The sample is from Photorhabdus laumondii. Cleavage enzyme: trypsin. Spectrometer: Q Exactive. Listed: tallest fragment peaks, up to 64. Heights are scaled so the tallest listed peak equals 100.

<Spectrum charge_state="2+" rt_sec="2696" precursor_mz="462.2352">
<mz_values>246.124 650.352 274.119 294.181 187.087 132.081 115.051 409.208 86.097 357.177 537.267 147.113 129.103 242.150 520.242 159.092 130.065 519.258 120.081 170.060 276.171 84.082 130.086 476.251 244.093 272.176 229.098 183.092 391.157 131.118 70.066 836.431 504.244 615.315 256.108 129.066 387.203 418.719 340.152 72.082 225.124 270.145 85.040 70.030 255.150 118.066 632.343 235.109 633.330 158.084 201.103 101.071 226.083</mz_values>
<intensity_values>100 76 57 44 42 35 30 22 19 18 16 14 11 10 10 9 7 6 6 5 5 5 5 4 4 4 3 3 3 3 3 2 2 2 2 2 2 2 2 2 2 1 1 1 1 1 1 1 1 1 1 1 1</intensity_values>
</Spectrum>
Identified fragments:
ion	m/z
y1 +K	147.11
y2 +F	294.18
y3 +D	409.21
y4 +Q	537.27
y5 +L	650.35
y6 +W	836.43
y6^2	418.72
b2 +SW	274.12
b3 +L	387.20
y1-H2O	129.10
y1-NH3	130.09
y2-H2O	276.17
y4-H2O	519.26
y4-NH3	520.24
y5-H2O	632.34
y5-NH3	633.33
b2-H2O	256.11
a2	246.12
internal-LQ	242.15
internal-QD	244.09
internal-LQD	357.18
internal-QDF	391.16
internal-LQDF	504.24
imm. K-NH3	84.08
imm. L/I	86.10
imm. Q	101.07
imm. F	120.08
imm. W	159.09
Top candidate: SWLQDFK, probability 99%
PTMs: none
Precursor mass error: +1.1 ppm
Cleavages seen: 6 of 6
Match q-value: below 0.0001
Source protein: FAD-dependent oxidoreductase (GPY51_15600, A0A6L9JLU4)
Location: 142-148
Species: Photorhabdus laumondii
Neutral mass: 922.456 Da
Order not shown by the fragments: none